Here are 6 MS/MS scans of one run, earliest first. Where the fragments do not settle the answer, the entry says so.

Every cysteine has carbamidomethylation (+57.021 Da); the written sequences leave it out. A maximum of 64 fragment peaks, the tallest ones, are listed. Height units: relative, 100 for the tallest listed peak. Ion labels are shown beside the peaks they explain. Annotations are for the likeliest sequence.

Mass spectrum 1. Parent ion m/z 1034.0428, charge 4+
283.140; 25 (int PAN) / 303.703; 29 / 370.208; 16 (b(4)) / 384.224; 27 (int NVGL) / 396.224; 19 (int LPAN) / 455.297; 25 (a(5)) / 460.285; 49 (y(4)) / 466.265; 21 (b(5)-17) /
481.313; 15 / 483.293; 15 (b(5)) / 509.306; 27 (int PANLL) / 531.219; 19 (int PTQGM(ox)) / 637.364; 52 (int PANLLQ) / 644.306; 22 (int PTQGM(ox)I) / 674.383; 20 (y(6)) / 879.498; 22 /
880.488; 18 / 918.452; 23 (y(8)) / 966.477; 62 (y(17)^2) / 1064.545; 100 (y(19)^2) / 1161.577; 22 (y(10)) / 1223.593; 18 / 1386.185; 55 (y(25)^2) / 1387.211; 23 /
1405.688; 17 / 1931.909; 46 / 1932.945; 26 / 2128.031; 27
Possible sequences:
1. VNVGLPANLLQIEPTQGM(ox)IPVPSESKEIKDEDVDSVVR at M+1 - 0.30
2. VNVGLPAN(deam)LLQIEPTQGM(ox)IPVPSESKEIKDEDVDSVVR - 0.25
The 1 Da shift has two readings: isotope or deamidation.

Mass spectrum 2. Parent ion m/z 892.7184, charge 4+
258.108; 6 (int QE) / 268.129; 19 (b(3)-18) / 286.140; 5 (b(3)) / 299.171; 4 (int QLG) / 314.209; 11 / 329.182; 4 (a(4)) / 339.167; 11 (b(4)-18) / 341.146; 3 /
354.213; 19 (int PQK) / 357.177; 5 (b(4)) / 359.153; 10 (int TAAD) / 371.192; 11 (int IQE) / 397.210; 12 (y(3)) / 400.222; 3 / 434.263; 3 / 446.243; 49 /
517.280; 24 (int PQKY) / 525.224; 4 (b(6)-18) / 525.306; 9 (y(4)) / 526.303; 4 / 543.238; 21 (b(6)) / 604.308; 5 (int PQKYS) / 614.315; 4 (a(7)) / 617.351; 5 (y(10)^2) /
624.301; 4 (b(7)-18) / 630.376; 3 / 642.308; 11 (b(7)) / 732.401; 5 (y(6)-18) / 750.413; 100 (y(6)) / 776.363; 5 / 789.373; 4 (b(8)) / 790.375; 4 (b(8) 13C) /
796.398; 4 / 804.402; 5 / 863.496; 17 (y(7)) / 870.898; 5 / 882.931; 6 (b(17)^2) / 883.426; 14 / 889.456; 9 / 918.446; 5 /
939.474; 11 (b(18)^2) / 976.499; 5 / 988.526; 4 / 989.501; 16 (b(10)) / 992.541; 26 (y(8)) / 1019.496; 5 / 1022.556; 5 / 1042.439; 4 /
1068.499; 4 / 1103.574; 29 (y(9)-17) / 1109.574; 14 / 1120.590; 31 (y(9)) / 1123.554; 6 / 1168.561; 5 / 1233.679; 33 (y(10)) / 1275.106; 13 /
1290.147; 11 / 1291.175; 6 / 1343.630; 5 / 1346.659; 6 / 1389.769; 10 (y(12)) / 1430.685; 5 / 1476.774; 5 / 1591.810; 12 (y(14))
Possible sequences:
1. PSTAADVFSLPHDQLGQLVDSGVIQEIPQKYSK - 0.99
Mods: none

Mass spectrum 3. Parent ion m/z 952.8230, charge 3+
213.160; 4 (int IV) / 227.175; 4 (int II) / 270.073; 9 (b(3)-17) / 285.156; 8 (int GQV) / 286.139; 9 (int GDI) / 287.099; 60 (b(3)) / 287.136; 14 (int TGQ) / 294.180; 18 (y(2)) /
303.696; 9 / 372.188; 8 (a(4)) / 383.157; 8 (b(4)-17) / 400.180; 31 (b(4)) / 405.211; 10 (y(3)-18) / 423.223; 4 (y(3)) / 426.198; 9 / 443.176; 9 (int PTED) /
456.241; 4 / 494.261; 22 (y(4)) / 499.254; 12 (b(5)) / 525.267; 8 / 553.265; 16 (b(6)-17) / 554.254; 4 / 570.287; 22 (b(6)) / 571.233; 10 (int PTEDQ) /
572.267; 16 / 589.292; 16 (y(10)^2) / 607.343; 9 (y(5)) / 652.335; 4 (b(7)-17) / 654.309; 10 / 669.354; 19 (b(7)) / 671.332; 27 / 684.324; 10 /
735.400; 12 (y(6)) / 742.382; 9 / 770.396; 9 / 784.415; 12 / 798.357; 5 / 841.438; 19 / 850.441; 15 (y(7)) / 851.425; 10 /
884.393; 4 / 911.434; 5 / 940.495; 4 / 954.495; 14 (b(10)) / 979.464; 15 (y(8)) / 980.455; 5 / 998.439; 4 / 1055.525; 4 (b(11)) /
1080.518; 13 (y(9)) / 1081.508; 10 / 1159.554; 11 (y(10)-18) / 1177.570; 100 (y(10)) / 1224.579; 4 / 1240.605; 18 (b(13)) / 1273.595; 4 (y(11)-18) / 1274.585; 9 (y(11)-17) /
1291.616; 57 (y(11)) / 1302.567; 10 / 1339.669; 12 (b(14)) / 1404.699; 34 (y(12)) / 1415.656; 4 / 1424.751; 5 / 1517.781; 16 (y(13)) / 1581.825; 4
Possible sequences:
1. NGDIVAVN(deam)GITGQVIINPTEDQIAEFK - 0.95
Mods: deamidation on N8

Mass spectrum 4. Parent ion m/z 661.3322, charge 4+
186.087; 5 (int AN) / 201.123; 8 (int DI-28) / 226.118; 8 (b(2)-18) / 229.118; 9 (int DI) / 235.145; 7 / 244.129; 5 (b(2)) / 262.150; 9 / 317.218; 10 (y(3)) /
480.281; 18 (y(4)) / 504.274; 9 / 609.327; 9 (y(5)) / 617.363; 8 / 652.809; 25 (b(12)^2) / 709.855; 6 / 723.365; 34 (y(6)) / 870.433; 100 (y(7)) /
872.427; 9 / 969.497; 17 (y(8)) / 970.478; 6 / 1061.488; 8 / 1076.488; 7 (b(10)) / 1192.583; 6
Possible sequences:
1. DKN(deam)GKNVGFDIDLANAVFNEYGIK - 0.75
2. DKNGKN(deam)VGFDIDLANAVFNEYGIK - 0.15

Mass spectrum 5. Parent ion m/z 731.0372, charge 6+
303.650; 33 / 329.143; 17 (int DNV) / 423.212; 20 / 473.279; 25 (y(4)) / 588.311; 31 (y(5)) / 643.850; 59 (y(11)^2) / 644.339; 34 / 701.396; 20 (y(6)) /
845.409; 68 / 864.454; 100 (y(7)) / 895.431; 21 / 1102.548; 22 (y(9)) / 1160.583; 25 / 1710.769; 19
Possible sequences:
1. TIGLKDSGIDKAEEYFHLENLYDIDNVALTHYIDNALR at M+2 - 0.50
2. TIGLKDSGIDKAEEYFHLEN(deam)LYDIDNVALTHYIDNALR at M+1 - 0.05
3. TIGLKDSGIDKAEEYFHLENLYDIDN(deam)VALTHYIDNALR at M+1 - 0.05
The 1 Da shift has two readings: isotope or deamidation.

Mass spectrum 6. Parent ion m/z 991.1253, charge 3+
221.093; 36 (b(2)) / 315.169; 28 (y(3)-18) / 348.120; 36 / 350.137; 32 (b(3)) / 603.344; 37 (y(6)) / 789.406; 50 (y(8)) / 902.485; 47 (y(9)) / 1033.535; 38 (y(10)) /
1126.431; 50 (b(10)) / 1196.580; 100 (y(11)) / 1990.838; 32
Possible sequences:
1. YGEEPNM(ox)FAALAYDSVYMIADAAKDAK at M+1 - 0.85
Mods: oxidation on M7

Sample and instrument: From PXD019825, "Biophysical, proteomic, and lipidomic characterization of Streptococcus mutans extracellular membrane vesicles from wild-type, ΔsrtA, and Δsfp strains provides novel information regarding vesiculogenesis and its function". Source organism: Streptococcus mutans serotype C. Bligh and Dyer protein extraction, trypsin/Lys-C digestion, nanoLC on C18 with a 260 min gradient, Q Exactive HF Orbitrap, label-free, data-dependent acquisition. The sample: material: cytoplasmic membrane; medium: Terleckyj defined medium; genotype: sfp deletion. Enzyme: trypsin. The measurements were made on Q Exactive HF.